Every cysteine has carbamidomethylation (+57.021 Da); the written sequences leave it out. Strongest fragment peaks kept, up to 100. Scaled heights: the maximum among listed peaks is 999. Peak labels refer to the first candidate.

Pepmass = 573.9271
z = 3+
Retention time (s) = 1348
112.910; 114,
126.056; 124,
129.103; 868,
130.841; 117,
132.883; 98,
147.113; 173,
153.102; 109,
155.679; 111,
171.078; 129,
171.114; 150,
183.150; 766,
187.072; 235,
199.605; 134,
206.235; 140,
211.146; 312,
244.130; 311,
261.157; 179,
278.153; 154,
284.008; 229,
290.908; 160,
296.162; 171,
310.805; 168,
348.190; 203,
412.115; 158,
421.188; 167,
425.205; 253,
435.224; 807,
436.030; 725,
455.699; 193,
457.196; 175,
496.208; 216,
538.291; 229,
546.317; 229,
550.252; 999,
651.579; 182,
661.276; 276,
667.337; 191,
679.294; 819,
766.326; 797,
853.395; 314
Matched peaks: 129.103 -> y1-H2O; 147.113 -> y1; 183.150 -> a2; 187.072 -> int. EG; 211.146 -> b2; 244.130 -> y2-NH3; 261.157 -> y2; 278.153 -> int. PPT-H2O; 296.162 -> int. PPT; 348.190 -> y3; 425.205 -> int. PPTE; 435.224 -> y4; 457.196 -> int. PTEE; 538.291 -> b5; 550.252 -> y5; 661.276 -> y6-H2O; 667.337 -> b6; 679.294 -> y6; 766.326 -> y7; 853.395 -> b8
Best match: LPPTEEGETSEDSSNK
Match probability: 0.99
Elemental formula: C69H110N18O33; Share of listed intensity explained: 69%; Bond coverage: 11 of 15; From protein: piRNA biogenesis protein EXD1 (EXD1, Q8NHP7); Taxon: Homo sapiens; Measured neutral mass: 1718.759 Da; Order taken from the database: L1-P2, P3-E5, G7-E8

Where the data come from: Biological source: Homo sapiens. Ion dissociation was performed by HCD.